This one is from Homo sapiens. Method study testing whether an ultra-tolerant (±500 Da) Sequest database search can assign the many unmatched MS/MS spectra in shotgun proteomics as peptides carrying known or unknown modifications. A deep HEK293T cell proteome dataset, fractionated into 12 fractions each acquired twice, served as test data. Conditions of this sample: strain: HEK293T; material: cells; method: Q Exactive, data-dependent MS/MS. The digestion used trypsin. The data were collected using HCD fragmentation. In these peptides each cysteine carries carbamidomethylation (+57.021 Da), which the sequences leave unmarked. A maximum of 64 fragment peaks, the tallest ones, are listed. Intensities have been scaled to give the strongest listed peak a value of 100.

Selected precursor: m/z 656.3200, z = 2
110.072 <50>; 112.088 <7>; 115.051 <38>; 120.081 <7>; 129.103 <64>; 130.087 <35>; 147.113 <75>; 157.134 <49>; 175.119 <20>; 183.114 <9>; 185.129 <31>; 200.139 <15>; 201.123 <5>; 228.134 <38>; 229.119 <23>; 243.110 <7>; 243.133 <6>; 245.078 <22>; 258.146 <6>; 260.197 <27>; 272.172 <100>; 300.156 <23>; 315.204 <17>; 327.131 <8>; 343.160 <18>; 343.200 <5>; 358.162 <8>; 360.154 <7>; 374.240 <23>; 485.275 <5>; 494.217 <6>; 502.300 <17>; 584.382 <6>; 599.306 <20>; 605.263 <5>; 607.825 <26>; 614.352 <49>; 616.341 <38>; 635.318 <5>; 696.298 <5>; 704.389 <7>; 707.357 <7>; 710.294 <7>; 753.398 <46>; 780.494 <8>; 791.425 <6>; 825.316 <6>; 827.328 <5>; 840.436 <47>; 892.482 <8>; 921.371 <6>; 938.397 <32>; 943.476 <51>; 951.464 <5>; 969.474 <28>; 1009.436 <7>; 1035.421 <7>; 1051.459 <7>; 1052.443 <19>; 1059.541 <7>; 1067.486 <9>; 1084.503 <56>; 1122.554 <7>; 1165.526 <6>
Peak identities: y1 +K at 147.113, y2 +L at 260.197, y3 +N at 374.240, y4 +Q at 502.300, y5 +N at 616.341, y6 +H at 753.398, y7 +S at 840.436, y8 +E at 969.474, y9 +D at 1084.503, b1 +[+43.0058]-A at 115.051, b2 +L at 228.134, b3 +D at 343.160, b6 +ESH at 696.298, b8 +NQ at 938.397, b9 +N at 1052.443, b10 +L at 1165.526, y1-H2O at 129.103, y1-NH3 at 130.087, y4-NH3 at 485.275, y8-H2O at 951.464, y9-NH3 at 1067.486, b8-NH3 at 921.371, b9-NH3 at 1035.421, a2 at 200.139, int LD-CO at 201.123, int LD at 229.119, int NQ at 243.110, int DE at 245.078, int LDE at 358.162, immonium H at 110.072
Peptide: [+43.0058]-ALDESHNQNLK
Reliability: near certain, 99%
Monoisotopic mass: 1310.6215 Da
Error: +3.0 ppm
Backbone bonds with an ion: 10 of 10
Protein: Serine/threonine-protein kinase 10 (STK10, O94804)
Protein's organism: Homo sapiens
Neutral mass: 1310.625 Da